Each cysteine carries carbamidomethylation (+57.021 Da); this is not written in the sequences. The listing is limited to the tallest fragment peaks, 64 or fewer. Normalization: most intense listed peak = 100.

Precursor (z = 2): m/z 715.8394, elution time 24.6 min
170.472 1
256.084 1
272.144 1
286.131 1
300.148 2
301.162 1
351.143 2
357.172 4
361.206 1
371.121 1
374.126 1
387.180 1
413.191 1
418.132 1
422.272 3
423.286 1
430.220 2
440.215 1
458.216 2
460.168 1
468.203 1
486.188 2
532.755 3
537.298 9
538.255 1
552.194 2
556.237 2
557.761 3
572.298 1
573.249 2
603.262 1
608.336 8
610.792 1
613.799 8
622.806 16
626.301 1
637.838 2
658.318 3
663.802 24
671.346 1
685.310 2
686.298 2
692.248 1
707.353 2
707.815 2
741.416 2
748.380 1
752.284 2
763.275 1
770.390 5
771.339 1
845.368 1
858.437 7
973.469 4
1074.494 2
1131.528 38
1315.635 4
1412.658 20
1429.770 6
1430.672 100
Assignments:
- y3 +FKK, 422.272
- y4 +D, 537.298
- y5 +A, 608.336
- y7 +SY, 858.437
- y8 +D, 973.469
- y9 +T, 1074.494
- y10 +G, 1131.528
- y11^2 +I, 622.806
- y12 +A, 1315.635
- y12^2, 658.318
- b3 +DAI, 300.148
- b4 +G, 357.172
- b5 +T, 458.216
- b6 +D, 573.249
- y10-NH3^2, 557.761
- y11-H2O^2, 613.799
- b5-H2O, 440.215
- precursor, 1430.672
Candidate peptides:
* DAIGTDSYADFKK (0.99)
PTMs: none
Precursor mass error: -5.8 ppm
Intensity explained: 66%
Stretches of unproven order: S7-Y8, F11-K13

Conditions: Cleaved with trypsin.